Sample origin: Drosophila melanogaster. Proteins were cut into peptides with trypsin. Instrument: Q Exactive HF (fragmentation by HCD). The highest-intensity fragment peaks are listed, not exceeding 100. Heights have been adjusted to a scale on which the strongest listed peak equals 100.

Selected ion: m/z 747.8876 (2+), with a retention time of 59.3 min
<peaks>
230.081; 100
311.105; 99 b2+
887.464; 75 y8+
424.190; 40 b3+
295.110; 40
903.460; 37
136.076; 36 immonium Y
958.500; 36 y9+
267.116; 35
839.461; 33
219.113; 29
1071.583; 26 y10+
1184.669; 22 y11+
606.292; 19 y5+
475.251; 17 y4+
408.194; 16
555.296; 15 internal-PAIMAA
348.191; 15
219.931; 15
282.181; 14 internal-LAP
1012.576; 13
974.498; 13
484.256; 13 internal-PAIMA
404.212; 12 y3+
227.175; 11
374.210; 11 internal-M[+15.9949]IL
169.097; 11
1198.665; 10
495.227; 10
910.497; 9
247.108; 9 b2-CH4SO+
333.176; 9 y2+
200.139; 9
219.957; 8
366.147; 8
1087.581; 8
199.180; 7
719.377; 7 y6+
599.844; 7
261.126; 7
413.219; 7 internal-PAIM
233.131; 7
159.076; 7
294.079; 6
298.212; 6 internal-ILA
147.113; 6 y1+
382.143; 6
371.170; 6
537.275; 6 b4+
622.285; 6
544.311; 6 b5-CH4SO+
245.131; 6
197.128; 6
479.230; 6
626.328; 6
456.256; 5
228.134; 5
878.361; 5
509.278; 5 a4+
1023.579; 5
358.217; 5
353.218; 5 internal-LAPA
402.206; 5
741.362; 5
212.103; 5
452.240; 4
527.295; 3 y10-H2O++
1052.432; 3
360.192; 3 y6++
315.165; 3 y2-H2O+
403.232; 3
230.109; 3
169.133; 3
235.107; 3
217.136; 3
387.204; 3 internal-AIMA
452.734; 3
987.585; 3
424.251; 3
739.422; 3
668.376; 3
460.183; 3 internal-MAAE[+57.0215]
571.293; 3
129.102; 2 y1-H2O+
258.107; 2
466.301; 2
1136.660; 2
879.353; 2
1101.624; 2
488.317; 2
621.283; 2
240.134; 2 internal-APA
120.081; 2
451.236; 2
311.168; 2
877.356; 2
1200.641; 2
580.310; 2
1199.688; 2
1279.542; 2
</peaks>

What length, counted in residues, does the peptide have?
It contains 13 residues.

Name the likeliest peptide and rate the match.
YM[+15.9949]ILAPAIMAAE[+57.0215]K
Estimated confidence: 0.90
Close rivals: none found

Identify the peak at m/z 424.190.
The peak at m/z 424.190 is b3+: the first 3 residues (YMI), charge 1+.